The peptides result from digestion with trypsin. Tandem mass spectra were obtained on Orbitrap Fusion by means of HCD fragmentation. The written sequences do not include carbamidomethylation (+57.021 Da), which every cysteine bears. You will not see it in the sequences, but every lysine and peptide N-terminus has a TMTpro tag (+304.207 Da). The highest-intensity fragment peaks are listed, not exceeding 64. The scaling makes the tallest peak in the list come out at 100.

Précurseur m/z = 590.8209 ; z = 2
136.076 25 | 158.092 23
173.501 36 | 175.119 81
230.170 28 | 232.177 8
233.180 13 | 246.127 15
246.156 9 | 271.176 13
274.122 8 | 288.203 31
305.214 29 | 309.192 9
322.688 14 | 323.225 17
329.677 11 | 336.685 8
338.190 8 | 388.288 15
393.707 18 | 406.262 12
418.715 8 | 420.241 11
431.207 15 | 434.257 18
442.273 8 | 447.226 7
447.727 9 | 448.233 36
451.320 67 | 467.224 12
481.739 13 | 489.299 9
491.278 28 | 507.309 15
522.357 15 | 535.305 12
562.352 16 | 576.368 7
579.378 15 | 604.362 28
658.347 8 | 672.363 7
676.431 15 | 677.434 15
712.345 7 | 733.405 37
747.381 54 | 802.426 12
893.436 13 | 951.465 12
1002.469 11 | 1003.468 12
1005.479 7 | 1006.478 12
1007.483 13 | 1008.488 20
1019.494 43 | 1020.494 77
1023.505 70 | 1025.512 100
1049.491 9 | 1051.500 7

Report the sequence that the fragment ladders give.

Precursor neutral mass is 1179.627 Da (m/z 590.8209, charge state 2+).

In the y series, reading runs from the C-terminus and begins at water plus a proton (19.018):
y1 175.119: +156.101 = R
y2 288.203: +113.084 = L/I
y3 448.233: +160.030 = C(+57.02)
y 747.381: +299.148 = possibly L/I + W (order not shown)
Step from the last y ion to MH+: 433.25 = E with the terminal +304.21

b series (read from the N-terminus; start 1.007, a proton):
b1 434.257: +433.250 = E with the terminal +304.21
b2 491.278: +57.021 = G
b3 604.362: +113.084 = L/I
b4 733.405: +129.043 = E
b5 893.436: +160.031 = C(+57.02)
How far from the last b ion to MH+ minus water? 269.19 = possibly L/I + R (order not shown)

The matching sequence is EGLECLR, which has a calculated mass of 1179.624 Da. The masses do not tell L from I, so that choice is not read from the ladders.

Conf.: firm, 99%
Fragment ions: [(175.119, "y1 +R"), (288.203, "y2 +L"), (448.233, "y3 +C"), (747.381, "y6 +GLE"), (434.257, "b1 +E"), (491.278, "b2 +G"), (604.362, "b3 +L"), (733.405, "b4 +E"), (893.436, "b5 +C"), (158.092, "y1-NH3"), (271.176, "y2-NH3"), (431.207, "y3-NH3"), (406.262, "a1"), (576.368, "a3"), (305.214, "whole tag")]